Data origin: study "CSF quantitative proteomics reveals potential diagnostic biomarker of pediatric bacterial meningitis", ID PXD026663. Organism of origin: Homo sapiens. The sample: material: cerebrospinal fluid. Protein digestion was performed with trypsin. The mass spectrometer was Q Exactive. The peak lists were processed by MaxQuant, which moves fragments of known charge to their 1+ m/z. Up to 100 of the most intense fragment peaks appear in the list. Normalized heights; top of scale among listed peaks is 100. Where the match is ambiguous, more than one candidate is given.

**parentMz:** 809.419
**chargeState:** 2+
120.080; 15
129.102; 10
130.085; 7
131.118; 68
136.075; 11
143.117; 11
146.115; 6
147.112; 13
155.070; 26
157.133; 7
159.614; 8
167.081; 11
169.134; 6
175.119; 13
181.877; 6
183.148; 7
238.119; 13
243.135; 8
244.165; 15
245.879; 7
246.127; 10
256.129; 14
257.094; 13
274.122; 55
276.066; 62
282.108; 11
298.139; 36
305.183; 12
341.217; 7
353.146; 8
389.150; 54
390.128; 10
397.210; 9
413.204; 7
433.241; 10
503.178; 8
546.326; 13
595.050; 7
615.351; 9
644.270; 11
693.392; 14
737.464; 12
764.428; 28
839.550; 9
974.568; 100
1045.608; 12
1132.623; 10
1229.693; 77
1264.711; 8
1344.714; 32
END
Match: LC[Carbamidomethyl]DPSAPLAFLQASK
Posterior probability: 0.99
Also possible: none in contention
Mods: carbamidomethylation on C2 | Matched intensity: 62% | Bond coverage: 11 of 14 | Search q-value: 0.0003 | Residues the ladder does not order: L1-C2, P7-L8, A13-S14
Interpreted peaks: 147.112 -> y(1) +K | 305.183 -> y(3) +AS | 433.241 -> y(4) +Q | 546.326 -> y(5) +L | 693.392 -> y(6) +F | 764.428 -> y(7) +A | 974.568 -> y(9) +PL | 1045.608 -> y(10) +A | 1132.623 -> y(11) +S | 1229.693 -> y(12) +P | 615.351 -> y(12)(2+) | 1344.714 -> y(13) +D | 274.122 -> b(2) +LC[Carbamidomethyl] | 389.150 -> b(3) +D | 644.270 -> b(6) +PSA | 129.102 -> y(1)-H2O | 130.085 -> y(1)-NH3 | 246.127 -> a(2) | 238.119 -> internal PSA-H2O | 256.129 -> internal PSA | 276.066 -> internal C[Carbamidomethyl]D | 120.080 -> immonium F